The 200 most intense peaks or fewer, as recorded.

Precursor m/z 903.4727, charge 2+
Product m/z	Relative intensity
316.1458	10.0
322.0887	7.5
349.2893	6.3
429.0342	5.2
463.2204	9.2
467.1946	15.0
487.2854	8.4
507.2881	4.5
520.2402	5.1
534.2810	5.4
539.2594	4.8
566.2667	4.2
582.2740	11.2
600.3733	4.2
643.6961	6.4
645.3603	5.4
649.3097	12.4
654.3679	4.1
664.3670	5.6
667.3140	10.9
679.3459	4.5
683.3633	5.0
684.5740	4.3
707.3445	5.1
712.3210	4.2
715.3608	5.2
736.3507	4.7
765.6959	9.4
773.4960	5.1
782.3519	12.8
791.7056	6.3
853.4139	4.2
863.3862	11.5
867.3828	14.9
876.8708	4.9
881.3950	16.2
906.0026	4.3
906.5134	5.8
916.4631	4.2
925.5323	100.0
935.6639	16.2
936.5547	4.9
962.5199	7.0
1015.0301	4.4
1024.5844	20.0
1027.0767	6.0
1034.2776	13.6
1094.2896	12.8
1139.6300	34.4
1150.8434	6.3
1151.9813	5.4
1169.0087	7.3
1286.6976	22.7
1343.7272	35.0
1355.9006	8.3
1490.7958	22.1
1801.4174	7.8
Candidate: DSIFGFDVPVELGSVPK, 0.99
Calculated mass: 1804.9247 Da; Mass error: +3.4 ppm; Intensity explained: 56%; Source protein: phosphoenolpyruvate carboxykinase (ATP) (P43SY_008437, A0AAD5LW72); Position in protein: 501-517; Order taken from the database: D1-I3, P9-E11, G13-K17
Assigned peaks: 487.29 is y5 | 600.37 is y6 | 925.53 is y9 | 1024.58 is y10 | 1139.63 is y11 | 1286.70 is y12 | 1343.73 is y13 | 1490.80 is y14 | 316.15 is b3 | 463.22 is b4 | 520.24 is b5 | 667.31 is b6 | 881.40 is b8 | 649.31 is b6-H2O | 863.39 is b8-H2O | 853.41 is a8 | 467.19 is internal FGFD

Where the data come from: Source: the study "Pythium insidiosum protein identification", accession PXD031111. Taxonomy: Pythium sp. PV So7. Sample details: strain: Pi-S; material: cell-free culture filtrate; medium: Sabouraud dextrose broth; time: 7 days; treatment: 37 °C (body temperature). Protein digestion was performed with trypsin. The instrument was Bruker Daltonics micrOTOF series.